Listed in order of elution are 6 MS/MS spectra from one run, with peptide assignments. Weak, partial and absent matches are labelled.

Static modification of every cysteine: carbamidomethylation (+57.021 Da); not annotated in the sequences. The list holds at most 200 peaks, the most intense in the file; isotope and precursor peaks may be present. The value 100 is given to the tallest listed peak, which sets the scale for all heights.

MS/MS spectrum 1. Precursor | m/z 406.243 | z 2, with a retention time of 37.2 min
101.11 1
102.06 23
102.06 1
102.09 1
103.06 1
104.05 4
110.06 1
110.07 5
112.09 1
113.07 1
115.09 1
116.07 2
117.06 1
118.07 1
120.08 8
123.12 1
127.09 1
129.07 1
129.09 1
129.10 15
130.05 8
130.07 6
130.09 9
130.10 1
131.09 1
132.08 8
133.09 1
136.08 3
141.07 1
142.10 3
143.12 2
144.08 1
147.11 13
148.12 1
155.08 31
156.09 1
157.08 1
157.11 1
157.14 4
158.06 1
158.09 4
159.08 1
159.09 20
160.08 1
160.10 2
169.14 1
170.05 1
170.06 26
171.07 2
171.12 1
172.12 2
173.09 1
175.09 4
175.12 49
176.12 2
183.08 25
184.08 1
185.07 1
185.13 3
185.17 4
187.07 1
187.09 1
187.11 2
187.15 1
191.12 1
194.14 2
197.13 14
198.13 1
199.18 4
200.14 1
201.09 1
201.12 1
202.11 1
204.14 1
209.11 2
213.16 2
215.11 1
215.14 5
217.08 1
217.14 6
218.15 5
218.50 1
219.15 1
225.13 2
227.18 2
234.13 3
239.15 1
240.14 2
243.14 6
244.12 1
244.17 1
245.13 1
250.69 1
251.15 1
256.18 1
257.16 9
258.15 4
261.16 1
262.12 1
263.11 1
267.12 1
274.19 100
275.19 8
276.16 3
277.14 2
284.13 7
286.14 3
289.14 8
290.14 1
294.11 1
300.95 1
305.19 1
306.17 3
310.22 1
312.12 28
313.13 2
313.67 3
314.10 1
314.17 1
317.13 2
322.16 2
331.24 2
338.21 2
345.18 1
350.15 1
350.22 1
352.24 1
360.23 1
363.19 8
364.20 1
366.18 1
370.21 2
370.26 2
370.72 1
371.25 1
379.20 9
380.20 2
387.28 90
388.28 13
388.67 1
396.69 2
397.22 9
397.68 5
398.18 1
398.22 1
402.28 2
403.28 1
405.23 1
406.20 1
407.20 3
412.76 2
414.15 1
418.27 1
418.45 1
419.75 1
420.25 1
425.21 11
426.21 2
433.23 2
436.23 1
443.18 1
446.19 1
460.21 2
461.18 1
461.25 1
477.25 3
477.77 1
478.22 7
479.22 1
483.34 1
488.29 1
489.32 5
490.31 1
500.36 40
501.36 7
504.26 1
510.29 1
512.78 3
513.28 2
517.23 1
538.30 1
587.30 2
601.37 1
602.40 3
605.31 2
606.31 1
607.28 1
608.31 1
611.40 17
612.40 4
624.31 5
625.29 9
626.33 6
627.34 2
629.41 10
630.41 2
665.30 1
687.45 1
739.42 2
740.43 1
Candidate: EAE[Dehydrated]LIVR (confidence 0.70); or E[Dehydrated]AELIVR (confidence 0.20)
Fragment matches, assuming the first: y1 175.12, y2 274.19, y3 387.28, y4 500.36, y4++ 250.69, y5 611.40, b2 201.09, b3 312.12, b4 425.21, b5 538.30, y1-H2O 157.11, y1-NH3 158.09, y2-H2O 256.18, y2-NH3 257.16, y4-NH3 483.34, b2-H2O 183.08, b3-H2O 294.11, a1 102.06, a2 173.09, a3 284.13, internal IV-CO 185.17, internal E[Dehydrated]L-CO 197.13, internal LI-CO 199.18, internal IV 213.16, internal E[Dehydrated]L 225.13, internal LI 227.18, internal E[Dehydrated]LI 338.21, immonium R-NH3 112.09, a1 M+1 103.06, y1 M+1 176.12, b2-H2O M+1 184.08, internal E[Dehydrated]L-CO M+1 198.13, y2 M+1 275.19, b3 M+1 313.13, y3 M+1 388.28, b4 M+1 426.21, y4 M+1 501.36, y5 M+1 612.40

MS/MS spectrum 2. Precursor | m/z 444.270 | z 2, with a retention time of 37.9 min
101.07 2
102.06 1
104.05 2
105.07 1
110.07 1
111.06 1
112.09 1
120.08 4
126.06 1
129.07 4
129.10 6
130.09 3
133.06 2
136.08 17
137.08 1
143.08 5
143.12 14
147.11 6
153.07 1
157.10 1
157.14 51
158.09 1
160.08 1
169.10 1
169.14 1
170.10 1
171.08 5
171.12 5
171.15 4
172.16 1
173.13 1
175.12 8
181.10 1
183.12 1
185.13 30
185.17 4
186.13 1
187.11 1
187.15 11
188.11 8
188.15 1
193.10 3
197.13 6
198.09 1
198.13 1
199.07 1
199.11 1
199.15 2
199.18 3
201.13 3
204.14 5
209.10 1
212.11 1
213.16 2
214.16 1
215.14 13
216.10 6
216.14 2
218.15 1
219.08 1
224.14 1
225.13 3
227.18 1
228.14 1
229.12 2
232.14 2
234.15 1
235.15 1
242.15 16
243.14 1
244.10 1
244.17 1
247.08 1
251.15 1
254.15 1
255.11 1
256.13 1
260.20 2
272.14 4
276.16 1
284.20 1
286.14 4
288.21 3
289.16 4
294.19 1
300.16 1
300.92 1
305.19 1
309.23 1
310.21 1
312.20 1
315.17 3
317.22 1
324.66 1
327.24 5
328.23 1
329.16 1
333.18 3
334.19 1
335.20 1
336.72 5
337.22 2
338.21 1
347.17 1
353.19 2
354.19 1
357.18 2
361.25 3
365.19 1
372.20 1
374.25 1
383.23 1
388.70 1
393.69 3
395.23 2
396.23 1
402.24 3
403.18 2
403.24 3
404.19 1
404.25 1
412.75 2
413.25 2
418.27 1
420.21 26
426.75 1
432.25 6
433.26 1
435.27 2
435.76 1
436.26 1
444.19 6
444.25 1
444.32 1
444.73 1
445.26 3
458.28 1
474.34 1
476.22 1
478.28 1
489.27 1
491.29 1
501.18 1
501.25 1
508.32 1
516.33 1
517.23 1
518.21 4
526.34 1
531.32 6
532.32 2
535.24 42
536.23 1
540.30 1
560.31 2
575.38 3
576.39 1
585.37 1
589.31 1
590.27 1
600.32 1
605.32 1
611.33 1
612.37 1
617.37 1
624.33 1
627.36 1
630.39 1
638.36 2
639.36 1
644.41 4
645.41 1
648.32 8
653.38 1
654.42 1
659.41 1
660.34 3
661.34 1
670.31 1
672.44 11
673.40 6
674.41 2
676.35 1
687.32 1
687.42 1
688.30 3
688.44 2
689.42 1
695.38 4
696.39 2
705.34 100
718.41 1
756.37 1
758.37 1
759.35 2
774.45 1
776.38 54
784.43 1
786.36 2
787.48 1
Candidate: EIIVVEGK with an M+1 precursor (confidence 0.90)
Theoretical neutral mass: 885.5171 Da
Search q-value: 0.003
Fragment matches: y1 147.11, y2 204.14, y3 333.18, y4 432.25, y5 531.32, y6 644.41, b2 243.14, y1-H2O 129.10, y1-NH3 130.09, y2-H2O 186.13, y2-NH3 187.11, y3-H2O 315.17, b2-H2O 225.13, b3-H2O 338.21, a1 102.06, a2 215.14, a3 328.23, a2 M+1 216.14, y3 M+1 334.19, y4 M+1 433.26, y5 M+1 532.32, y6 M+1 645.41

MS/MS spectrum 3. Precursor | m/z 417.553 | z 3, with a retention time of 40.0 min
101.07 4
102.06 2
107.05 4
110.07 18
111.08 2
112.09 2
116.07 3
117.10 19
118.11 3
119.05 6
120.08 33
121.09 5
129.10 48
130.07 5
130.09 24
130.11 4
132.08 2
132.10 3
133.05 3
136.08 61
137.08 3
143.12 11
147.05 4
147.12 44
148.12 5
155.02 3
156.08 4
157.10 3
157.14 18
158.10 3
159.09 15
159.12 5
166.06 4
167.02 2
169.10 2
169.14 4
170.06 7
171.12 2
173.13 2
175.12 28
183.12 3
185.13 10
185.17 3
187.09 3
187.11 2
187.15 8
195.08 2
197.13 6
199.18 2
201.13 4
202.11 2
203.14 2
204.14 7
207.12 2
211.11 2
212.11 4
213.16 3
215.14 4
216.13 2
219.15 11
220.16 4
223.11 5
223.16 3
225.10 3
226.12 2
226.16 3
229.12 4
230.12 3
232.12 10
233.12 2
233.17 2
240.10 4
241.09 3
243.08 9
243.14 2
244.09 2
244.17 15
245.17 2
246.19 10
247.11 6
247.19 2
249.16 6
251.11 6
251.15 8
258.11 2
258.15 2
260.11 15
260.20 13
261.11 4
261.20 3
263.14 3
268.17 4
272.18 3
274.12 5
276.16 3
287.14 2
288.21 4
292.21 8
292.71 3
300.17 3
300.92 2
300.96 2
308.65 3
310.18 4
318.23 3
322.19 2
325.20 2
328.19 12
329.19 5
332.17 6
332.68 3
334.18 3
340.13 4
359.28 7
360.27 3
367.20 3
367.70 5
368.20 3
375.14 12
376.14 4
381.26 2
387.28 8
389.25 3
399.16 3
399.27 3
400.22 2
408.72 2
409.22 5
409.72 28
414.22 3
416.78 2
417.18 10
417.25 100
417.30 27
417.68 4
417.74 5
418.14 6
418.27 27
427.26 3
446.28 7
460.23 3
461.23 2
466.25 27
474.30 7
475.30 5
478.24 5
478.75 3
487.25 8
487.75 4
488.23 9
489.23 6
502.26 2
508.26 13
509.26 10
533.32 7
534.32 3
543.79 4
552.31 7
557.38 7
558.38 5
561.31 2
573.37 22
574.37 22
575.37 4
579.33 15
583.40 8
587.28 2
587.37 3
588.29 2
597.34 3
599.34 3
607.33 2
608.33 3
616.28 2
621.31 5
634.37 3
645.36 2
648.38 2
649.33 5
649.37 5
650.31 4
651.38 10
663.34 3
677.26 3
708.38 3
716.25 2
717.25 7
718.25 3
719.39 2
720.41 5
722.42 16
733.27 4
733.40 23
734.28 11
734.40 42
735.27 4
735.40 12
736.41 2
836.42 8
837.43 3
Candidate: YIHSDTSWLK with an M+1 precursor (confidence 0.99)
Theoretical neutral mass: 1248.6139 Da
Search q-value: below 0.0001
Fragment matches: y1 147.12, y2 260.20, y3 446.28, y4 533.32, y5 634.37, y7 836.42, y8++ 487.25, y9++ 543.79, b3 414.22, b5 616.28, b5++ 308.65, y1-H2O 129.10, y1-NH3 130.09, y7-H2O++ 409.72, y8-H2O++ 478.24, a2 249.16, internal HSD 340.13, immonium H 110.07, immonium Y 136.08, immonium W 159.09, immonium H M+1 111.08, y1-H2O M+1 130.11, immonium Y M+1 137.08, y1 M+1 148.12, y2 M+1 261.20, y8-H2O++ M+1 478.75, y8++ M+1 487.75, y4 M+1 534.32, y7 M+1 837.43

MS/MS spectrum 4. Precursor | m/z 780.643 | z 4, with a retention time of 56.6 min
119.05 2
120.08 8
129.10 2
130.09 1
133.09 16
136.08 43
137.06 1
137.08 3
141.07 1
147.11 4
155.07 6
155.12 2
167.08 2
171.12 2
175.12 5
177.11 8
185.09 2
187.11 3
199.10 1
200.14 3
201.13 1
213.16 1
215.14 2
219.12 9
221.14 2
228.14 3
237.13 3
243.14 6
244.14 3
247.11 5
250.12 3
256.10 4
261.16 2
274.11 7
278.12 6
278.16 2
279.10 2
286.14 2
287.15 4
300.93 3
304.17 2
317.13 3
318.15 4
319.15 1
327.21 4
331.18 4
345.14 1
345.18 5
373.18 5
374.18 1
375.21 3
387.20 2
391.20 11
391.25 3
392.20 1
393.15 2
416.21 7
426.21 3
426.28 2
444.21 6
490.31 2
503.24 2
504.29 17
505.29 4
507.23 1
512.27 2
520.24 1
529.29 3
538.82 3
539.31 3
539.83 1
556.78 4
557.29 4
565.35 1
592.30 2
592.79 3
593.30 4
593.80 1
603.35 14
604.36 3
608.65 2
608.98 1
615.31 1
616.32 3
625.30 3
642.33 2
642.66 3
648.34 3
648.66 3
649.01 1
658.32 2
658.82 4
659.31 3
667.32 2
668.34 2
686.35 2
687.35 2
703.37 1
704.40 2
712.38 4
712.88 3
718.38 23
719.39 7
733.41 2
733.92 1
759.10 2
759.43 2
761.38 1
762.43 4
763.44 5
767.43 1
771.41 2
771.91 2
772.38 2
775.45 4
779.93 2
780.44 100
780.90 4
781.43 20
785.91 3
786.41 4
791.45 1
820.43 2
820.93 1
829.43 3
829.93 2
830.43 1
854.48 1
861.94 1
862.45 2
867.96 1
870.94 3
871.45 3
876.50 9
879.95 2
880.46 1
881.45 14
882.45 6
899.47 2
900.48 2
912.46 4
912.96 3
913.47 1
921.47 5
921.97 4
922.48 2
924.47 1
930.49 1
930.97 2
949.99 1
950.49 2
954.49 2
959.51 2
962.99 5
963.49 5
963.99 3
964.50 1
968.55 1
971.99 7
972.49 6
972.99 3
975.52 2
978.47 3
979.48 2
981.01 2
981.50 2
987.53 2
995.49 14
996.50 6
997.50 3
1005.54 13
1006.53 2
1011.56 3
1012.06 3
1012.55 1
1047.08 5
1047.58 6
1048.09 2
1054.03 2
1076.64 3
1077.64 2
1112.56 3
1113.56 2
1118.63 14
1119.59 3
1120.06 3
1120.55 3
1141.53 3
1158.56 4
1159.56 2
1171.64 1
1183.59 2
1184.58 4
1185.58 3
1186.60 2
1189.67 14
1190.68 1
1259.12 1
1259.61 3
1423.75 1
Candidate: N[Deamidated]GTTLHFKPDPTIFSTTTYNYDVLSER with an M+1 precursor (confidence 0.90)
Theoretical neutral mass: 3117.4931 Da
Fragment matches: y1 175.12, y2 304.17, y3 391.20, y4 504.29, y5 603.35, y6 718.38, y7 881.45, y8 995.49, y9 1158.56, y10 1259.61, b3 274.11, b6 625.30, b7 772.38, b8 900.48, b10 1112.56, b10++ 556.78, b13 1423.75, b13++ 712.38, b14++ 785.91, b15++ 829.43, b16++ 879.95, b17++ 930.49, b18++ 981.01, y8-NH3 978.47, y9-NH3 1141.53, b3-H2O 256.10, b13-H2O++ 703.37, b15-H2O++ 820.43, b16-H2O++ 870.94, b17-H2O++ 921.47, b18-H2O++ 971.99, b19-NH3++ 1054.03, internal LS 201.13, internal VL 213.16, internal TL 215.14, internal YN-CO 250.12, internal IF 261.16, internal YN 278.12, internal YD 279.10, internal NYD 393.15, immonium F 120.08, immonium Y 136.08, immonium Y M+1 137.08, y3 M+1 392.20, y4 M+1 505.29, y5 M+1 604.36, b13++ M+1 712.88, y6 M+1 719.39, b14++ M+1 786.41, b15-H2O++ M+1 820.93, b16++ M+1 880.46, y7 M+1 882.45, b17-H2O++ M+1 921.97, b17-H2O++ M+2 922.48, b18-H2O++ M+1 972.49, b18-H2O++ M+2 972.99, y8-NH3 M+1 979.48, b18++ M+1 981.50, y8 M+1 996.50, y8 M+2 997.50, b10 M+1 1113.56, y9 M+1 1159.56

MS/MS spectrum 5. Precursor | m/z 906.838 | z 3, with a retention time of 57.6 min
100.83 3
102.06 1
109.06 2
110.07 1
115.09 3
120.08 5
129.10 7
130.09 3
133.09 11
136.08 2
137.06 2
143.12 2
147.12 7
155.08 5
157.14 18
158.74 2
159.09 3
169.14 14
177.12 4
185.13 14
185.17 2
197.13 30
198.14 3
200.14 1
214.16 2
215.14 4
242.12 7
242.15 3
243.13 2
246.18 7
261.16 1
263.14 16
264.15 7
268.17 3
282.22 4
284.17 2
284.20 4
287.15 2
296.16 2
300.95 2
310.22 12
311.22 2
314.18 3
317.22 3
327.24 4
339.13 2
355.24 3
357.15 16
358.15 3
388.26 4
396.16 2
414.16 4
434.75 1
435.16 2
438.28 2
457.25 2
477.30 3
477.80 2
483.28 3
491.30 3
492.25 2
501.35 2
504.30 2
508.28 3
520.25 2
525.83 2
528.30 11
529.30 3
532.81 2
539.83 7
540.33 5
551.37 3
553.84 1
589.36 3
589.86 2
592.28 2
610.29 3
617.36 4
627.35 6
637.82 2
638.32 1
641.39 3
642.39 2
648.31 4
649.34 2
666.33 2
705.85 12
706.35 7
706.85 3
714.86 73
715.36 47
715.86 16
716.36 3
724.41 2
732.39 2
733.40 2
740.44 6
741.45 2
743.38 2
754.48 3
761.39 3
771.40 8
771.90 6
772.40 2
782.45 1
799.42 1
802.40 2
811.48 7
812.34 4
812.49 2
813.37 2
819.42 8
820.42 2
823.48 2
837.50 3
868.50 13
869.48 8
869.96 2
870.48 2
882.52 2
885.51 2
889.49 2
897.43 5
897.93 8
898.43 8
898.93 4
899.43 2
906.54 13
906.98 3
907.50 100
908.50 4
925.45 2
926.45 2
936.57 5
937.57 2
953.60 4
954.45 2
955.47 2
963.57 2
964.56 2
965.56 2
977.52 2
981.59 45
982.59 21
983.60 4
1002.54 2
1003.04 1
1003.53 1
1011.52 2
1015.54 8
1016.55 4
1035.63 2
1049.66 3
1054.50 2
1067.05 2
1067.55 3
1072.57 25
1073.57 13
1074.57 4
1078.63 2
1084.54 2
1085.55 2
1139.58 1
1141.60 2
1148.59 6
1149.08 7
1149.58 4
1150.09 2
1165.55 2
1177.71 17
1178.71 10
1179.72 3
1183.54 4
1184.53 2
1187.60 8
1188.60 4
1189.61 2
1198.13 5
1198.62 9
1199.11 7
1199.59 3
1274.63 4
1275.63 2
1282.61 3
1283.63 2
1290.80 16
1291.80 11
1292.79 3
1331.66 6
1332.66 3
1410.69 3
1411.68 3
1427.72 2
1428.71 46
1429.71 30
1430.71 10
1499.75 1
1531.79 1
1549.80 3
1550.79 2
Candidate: AKEQAVLAGIPVIPGSN[Deamidated]GPVSDLEEVK (confidence 0.99)
Theoretical neutral mass: 2717.4487 Da
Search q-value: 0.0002
Fragment matches: y1 147.12, y2 246.18, y5 617.36, y6 732.39, y7 819.42, y9 1015.54, y9++ 508.28, y10 1072.57, y11 1187.60, y12 1274.63, y12++ 637.82, y13 1331.66, y13++ 666.33, y14 1428.71, y14++ 714.86, y15++ 771.40, b2 200.14, b4 457.25, b6 627.35, b7 740.44, b8 811.48, b9 868.50, b9++ 434.75, b10 981.59, b10++ 491.30, b11 1078.63, b11++ 539.83, b12 1177.71, b12++ 589.36, b13 1290.80, y1-H2O 129.10, y1-NH3 130.09, y7-NH3 802.40, y14-H2O 1410.69, y14-H2O++ 705.85, b10-H2O 963.57, b10-NH3 964.56, a10 953.60, internal PG 155.08, internal LA-CO 157.14, internal PV-CO 169.14, internal LA 185.13, internal PV 197.13, internal PGS 242.12, internal LAG 242.15, internal GIP 268.17, internal IPV 310.22, internal AVLA 355.24, internal PGSN[Deamidated] 357.15, internal PGSN[Deamidated]G 414.16, immonium E 102.06, internal PV M+1 198.14, internal IPV M+1 311.22, internal PGSN[Deamidated] M+1 358.15, b11++ M+1 540.33, b12++ M+1 589.86, y12++ M+1 638.32, y14-H2O++ M+1 706.35, y14-H2O++ M+2 706.85, y14++ M+1 715.36, y14++ M+2 715.86, y14++ M+3 716.36, b7 M+1 741.45, y15++ M+1 771.90, y15++ M+2 772.40, b8 M+1 812.49, y7 M+1 820.42, b10 M+1 982.59, b10 M+2 983.60, y9 M+1 1016.55, y10 M+1 1073.57, y10 M+2 1074.57, b12 M+1 1178.71, b12 M+2 1179.72, y11 M+1 1188.60, y11 M+2 1189.61, y12 M+1 1275.63, b13 M+1 1291.80, b13 M+2 1292.79, y13 M+1 1332.66, y14-H2O M+1 1411.68, y14 M+1 1429.71, y14 M+2 1430.71

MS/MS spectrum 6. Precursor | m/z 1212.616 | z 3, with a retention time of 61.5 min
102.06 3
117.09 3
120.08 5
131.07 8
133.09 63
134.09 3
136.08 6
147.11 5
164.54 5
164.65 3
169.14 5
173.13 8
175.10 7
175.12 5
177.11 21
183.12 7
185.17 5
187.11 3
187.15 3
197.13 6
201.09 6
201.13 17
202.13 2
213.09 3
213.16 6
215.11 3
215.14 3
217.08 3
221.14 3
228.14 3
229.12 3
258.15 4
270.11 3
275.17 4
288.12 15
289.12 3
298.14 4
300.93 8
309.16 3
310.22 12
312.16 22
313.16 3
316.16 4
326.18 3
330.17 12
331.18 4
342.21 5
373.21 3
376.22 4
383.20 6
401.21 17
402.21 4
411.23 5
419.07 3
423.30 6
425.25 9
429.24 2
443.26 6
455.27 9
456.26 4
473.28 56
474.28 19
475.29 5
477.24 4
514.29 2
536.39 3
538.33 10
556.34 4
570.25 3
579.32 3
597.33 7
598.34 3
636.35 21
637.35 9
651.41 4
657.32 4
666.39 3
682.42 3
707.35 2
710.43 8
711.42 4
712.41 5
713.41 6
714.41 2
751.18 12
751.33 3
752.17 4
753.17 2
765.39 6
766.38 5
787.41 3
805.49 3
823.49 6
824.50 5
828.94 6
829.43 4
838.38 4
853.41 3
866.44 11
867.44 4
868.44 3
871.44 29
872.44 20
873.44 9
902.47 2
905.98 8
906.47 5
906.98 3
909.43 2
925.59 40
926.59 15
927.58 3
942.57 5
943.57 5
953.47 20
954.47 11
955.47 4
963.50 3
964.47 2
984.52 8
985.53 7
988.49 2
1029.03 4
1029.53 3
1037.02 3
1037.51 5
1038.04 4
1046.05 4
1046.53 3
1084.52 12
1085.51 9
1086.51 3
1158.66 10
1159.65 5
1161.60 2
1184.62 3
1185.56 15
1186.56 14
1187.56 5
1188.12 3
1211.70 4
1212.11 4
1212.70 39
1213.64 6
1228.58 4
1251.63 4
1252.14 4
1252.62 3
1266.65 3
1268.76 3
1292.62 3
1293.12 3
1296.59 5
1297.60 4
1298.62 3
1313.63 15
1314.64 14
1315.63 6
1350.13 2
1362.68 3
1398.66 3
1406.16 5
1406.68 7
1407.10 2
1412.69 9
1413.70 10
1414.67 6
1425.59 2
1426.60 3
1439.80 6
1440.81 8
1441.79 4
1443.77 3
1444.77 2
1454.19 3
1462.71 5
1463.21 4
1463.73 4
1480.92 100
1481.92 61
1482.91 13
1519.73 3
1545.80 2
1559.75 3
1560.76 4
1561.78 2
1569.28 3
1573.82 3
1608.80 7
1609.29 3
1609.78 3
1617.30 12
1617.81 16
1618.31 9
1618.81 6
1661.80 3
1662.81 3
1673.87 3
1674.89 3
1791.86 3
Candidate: LSEAPVLIIDGAHN[Deamidated]NEGIETFVQTMSTEYPTQK with an M+2 precursor (confidence 0.45); or LSEAPVLIIDGAHNN[Deamidated]EGIETFVQTMSTEYPTQK with an M+2 precursor (confidence 0.40)
Fragment matches, assuming the first: y1 147.11, y2 275.17, y3 376.22, y4 473.28, y5 636.35, y6 765.39, y6++ 383.20, y7 866.44, y8 953.47, y8++ 477.24, y9 1084.52, y10 1185.56, y11 1313.63, y11++ 657.32, y12 1412.69, y13 1559.75, y25++ 1406.16, y26++ 1462.71, y29++ 1617.30, b2 201.13, b3 330.17, b4 401.21, b6 597.33, b7 710.43, b15 1545.80, b20++ 1038.04, y2-NH3 258.15, y4-H2O 455.27, y4-H2O++ 228.14, y11-NH3 1296.59, y26-NH3++ 1454.19, y29-NH3++ 1608.80, b2-H2O 183.12, b3-H2O 312.16, b6-H2O 579.32, b8-H2O 805.49, b16-H2O++ 828.94, b20-H2O++ 1029.03, b24-H2O++ 1266.65, a2 173.13, a4 373.21, a7 682.42, internal SEA-H2O 270.11, internal SEA 288.12, internal EAP 298.14, internal PVL 310.22, internal IID 342.21, internal PVLI 423.30, internal PVLII 536.39, internal PVLIID 651.41, immonium E 102.06, immonium F 120.08, immonium Y 136.08, b2 M+1 202.13, internal SEA M+1 289.12, b3-H2O M+1 313.16, b3 M+1 331.18, b4 M+1 402.21, y4 M+1 474.28, y4 M+2 475.29, b6 M+1 598.34, y5 M+1 637.35, y6 M+1 766.38, y7 M+1 867.44, y7 M+2 868.44, y8 M+1 954.47, y8 M+2 955.47, b20-H2O++ M+1 1029.53, y9 M+1 1085.51, y9 M+2 1086.51, y10 M+1 1186.56, y10 M+2 1187.56, y11-NH3 M+1 1297.60, y11 M+1 1314.64, y12 M+1 1413.70, y26++ M+1 1463.21, y13 M+1 1560.76, y29-NH3++ M+1 1609.29, y29++ M+1 1617.81, y29++ M+2 1618.31, y29++ M+3 1618.81

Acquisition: Cleavage enzyme: trypsin. For these measurements the instrument was Q Exactive HF-X and fragmentation was done by HCD.